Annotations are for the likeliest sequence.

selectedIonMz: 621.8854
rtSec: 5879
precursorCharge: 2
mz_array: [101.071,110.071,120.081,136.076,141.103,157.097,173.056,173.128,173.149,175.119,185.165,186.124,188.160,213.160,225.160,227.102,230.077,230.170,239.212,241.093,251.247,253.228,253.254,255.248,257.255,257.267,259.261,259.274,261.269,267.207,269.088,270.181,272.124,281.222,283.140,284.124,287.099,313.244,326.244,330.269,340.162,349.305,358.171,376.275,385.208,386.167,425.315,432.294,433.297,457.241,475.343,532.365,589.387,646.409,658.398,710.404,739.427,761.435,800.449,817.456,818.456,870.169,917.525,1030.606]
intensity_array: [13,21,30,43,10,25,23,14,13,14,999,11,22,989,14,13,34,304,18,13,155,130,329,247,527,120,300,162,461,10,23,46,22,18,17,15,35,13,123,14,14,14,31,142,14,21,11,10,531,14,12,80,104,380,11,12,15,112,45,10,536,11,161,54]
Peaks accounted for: 376.275: y1, 433.297: y2, 532.365: y3, 589.387: y4, 646.409: y5, 761.435: y6, 818.456: y7, 917.525: y8, 1030.606: y9, 213.160: b2, 326.244: b3, 425.315: b4, 800.449: y7-H2O, 185.165: a2, 157.097: internal VG, 173.056: internal GD, 230.077: internal GDG, 270.181: internal LVG, 272.124: internal VGD, 287.099: internal GDGG, 385.208: internal LVGD, 230.170: tag ion
Possible identities:
* LVLVGDGGVGK(tmt) (confident)
Modified residues: a TMT 6/10/11-plex tag on K11 | Calculated monoisotopic mass: 1241.7546 Da | Matched intensity: 62% | Backbone bonds with an ion: 9 of 10 | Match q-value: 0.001 | From protein: GTP-binding nuclear protein (MGAL_10B061230, A0A140H125) | Location: 11-21 | Neutral mass: 1241.756 Da

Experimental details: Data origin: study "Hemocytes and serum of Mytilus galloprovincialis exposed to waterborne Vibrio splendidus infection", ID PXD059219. The sample derives from Mytilus galloprovincialis. Sample details: run type: fraction series; material: hemocytes; tmt mix: 5 control and 5 Vibrio splendidus infected pools; fraction: high pH fraction 4. Proteolysis was carried out with trypsin. Data acquired on LTQ Orbitrap Elite.